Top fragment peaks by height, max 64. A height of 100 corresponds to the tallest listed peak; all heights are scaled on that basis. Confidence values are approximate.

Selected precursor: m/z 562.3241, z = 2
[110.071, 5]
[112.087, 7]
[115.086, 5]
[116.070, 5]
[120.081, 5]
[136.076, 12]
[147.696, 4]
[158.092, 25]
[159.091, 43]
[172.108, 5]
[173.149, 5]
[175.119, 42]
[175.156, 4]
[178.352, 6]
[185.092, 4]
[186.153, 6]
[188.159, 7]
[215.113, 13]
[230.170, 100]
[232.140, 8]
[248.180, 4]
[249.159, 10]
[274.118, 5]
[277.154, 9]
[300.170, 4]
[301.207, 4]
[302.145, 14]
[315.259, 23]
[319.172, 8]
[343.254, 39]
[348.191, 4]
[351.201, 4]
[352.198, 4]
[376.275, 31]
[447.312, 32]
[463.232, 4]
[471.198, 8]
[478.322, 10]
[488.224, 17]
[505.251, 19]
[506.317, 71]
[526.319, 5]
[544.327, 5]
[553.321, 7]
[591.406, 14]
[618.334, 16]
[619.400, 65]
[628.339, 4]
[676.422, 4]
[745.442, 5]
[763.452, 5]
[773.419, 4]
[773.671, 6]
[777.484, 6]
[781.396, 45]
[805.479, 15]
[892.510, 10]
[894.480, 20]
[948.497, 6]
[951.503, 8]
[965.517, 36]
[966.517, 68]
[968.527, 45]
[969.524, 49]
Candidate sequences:
1. (tmt)-LYIWSGR, 99%
Elemental formula: C51[13C]4H83N12[15N]O12
Monoisotopic mass: 1122.6389 Da
Error: -4.6 ppm
Backbone bonds with an ion: 6 of 6
Measured neutral mass: 1122.634 Da
Order not fixed by the main ion series: none
What each peak is:
112.087	imm R-NH3
136.076	imm Y
158.092	y1-NH3
159.091	imm W
175.119	y1
215.113	y2-NH3
230.170	intact tag
232.140	y2
249.159	int. YI-CO
274.118	int. WS
277.154	int. YI
300.170	int. IW
302.145	y3-NH3
315.259	a1
319.172	y3
343.254	b1
463.232	int. YIW
478.322	a2
488.224	y4-NH3
505.251	y4
506.317	b2
553.321	parent-H2O^2
591.406	a3
618.334	y5
619.400	b3
777.484	a4
781.396	y6
805.479	b4
892.510	b5

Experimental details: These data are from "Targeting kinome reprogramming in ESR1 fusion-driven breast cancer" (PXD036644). The study's record names Homo sapiens and Mus musculus. Recorded for this sample: material: patient-derived xenograft tumor; clinical group: ER-positive breast cancer; fraction: 05. Peptides were generated by digestion with trypsin. Spectra were acquired by HCD fragmentation; the instrument was LTQ Orbitrap.